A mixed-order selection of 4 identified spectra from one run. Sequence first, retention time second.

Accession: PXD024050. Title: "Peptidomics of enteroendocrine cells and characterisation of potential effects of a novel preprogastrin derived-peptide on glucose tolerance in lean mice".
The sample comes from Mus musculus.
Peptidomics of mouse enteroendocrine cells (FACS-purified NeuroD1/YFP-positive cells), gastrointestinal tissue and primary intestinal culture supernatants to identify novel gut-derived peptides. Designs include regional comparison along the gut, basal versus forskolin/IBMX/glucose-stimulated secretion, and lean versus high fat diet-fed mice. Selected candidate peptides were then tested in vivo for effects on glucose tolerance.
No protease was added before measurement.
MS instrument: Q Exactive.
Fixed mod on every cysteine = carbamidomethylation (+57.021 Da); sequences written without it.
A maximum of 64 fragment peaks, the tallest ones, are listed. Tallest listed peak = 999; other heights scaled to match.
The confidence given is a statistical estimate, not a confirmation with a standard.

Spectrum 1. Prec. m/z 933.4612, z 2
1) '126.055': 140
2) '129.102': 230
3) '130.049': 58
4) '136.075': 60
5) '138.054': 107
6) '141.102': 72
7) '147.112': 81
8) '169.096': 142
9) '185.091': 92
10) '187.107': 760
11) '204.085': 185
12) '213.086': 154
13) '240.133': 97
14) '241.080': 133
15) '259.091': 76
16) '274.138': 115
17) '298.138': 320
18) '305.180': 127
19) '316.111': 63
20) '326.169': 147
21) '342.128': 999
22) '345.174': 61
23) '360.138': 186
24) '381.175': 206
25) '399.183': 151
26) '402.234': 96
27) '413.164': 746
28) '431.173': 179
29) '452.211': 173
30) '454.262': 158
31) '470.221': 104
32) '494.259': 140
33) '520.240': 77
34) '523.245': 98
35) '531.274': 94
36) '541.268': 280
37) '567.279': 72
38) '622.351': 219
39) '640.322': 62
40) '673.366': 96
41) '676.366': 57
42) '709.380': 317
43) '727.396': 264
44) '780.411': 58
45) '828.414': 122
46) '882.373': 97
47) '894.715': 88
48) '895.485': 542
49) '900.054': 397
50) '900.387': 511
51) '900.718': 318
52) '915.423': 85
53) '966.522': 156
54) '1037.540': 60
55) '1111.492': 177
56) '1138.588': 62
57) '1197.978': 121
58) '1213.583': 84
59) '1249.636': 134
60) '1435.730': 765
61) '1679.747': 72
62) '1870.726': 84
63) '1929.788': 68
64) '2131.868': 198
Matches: {"(ac)-SETAPAETAAPAPVEKSPA": 0.99}
Ions assigned: 187.107 y2; 274.138 y3; 402.234 y4; 531.274 y5; 727.396 y7; 895.485 y9; 966.522 y10; 1037.540 y11; 1138.588 y12; 1435.730 y15; 130.049 b1; 259.091 b2; 360.138 b3; 431.173 b4; 900.387 b9; 169.096 y2-H2O; 709.380 y7-H2O; 780.411 y8-H2O; 1249.636 y13-H2O; 241.080 b2-H2O; 342.128 b3-H2O; 413.164 b4-H2O; 882.373 b9-H2O; 185.091 int SP; 240.133 int APA; 298.138 int PAE; 326.169 int PVE; 345.174 int EKS; 399.183 int ETAP; 454.262 int PVEK; 470.221 int PAETA; 494.259 int PAPVE; 622.351 int PAPVEK
Elution time: 42.3 minutes

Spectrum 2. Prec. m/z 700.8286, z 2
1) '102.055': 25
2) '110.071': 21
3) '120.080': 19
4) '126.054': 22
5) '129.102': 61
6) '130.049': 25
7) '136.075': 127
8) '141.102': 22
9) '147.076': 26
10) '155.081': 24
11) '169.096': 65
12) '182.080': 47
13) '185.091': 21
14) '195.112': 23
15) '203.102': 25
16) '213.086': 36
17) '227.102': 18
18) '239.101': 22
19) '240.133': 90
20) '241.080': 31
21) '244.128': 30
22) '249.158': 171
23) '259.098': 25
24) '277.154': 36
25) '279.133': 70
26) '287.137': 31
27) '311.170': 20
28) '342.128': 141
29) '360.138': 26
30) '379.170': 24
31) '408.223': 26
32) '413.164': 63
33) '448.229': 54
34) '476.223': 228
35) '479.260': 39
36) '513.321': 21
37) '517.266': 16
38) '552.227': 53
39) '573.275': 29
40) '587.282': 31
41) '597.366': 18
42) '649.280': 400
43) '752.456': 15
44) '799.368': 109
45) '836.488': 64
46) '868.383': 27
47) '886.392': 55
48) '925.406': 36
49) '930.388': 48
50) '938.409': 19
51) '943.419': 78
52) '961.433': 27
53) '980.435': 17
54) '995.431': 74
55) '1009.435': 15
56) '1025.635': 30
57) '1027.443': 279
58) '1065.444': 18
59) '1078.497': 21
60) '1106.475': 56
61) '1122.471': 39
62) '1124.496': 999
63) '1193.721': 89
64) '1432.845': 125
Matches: {"YIPPSGHPPESGY": 0.99}
Ions assigned: 182.080 y1; 239.101 y2; 552.227 y5; 649.280 y6; 930.388 y9; 1027.443 y10; 1124.496 y11; 277.154 b2; 1009.435 y10-H2O; 1106.475 y11-H2O; 249.158 a2; 185.091 int PS; 195.112 int PP; 227.102 int PE; 379.170 int PSGH; 476.223 int PPSGH; 573.275 int PPSGHP; 102.055 imm(E); 110.071 imm(H); 136.075 imm(Y)
Elution time: 41.1 minutes

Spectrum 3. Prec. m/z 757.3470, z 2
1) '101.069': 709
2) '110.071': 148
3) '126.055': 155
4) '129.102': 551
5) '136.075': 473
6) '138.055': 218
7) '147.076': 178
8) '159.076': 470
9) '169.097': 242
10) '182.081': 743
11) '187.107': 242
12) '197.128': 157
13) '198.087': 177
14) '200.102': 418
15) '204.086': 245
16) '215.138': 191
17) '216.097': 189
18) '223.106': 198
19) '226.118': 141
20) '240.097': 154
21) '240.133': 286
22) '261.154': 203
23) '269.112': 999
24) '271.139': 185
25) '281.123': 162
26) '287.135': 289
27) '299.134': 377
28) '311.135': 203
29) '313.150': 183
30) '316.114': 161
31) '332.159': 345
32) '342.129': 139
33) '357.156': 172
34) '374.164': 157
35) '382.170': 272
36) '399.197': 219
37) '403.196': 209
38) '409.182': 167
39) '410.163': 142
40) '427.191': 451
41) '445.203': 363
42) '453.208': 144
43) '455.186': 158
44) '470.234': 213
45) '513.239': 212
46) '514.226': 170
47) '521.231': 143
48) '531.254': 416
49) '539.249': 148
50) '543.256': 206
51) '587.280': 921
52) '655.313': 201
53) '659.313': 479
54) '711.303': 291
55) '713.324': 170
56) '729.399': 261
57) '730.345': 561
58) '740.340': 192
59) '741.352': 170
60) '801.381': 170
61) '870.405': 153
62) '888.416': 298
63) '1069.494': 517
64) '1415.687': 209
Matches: {"SAQSAPYAAQQAASY": 0.99}
Ions assigned: 182.081 y1; 269.112 y2; 539.249 y5; 1069.494 y10; 159.076 b2; 287.135 b3; 374.164 b4; 445.203 b5; 521.231 y5-H2O; 427.191 b5-H2O; 271.139 int AAQ; 332.159 int APY; 399.197 int AAQQ; 403.196 int APYA; 531.254 int PYAAQ; 659.313 int PYAAQQ; 136.075 imm(Y)
Elution time: 41.2 minutes

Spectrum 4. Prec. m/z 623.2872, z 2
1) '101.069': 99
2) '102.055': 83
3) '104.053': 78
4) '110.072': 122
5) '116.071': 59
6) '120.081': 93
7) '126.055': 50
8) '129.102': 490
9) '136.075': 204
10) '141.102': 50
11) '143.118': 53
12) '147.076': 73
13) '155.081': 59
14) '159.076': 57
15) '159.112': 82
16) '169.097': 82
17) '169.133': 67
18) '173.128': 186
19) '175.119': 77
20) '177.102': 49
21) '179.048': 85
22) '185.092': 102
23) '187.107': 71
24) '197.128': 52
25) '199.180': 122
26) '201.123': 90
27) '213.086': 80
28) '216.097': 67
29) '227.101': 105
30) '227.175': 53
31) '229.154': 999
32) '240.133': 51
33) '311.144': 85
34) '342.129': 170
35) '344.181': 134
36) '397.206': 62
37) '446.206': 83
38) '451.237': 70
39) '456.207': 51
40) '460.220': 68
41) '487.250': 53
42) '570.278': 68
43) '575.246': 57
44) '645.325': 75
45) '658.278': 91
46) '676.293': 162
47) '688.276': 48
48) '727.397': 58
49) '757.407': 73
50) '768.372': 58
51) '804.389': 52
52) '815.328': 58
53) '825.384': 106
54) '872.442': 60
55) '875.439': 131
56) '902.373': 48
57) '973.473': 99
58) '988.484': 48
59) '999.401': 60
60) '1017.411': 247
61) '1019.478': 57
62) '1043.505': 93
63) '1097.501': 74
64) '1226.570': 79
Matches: {"MAKEDTPEDPL": 0.99}
Ions assigned: 229.154 y2; 344.181 y3; 570.278 y5; 460.220 b4; 575.246 b5; 676.293 b6; 1017.411 b9; 1097.501 y10-NH3; 658.278 b6-H2O; 999.401 b9-H2O; 342.129 int PED; 102.055 imm(E); 104.053 imm(M)
Elution time: 37.1 minutes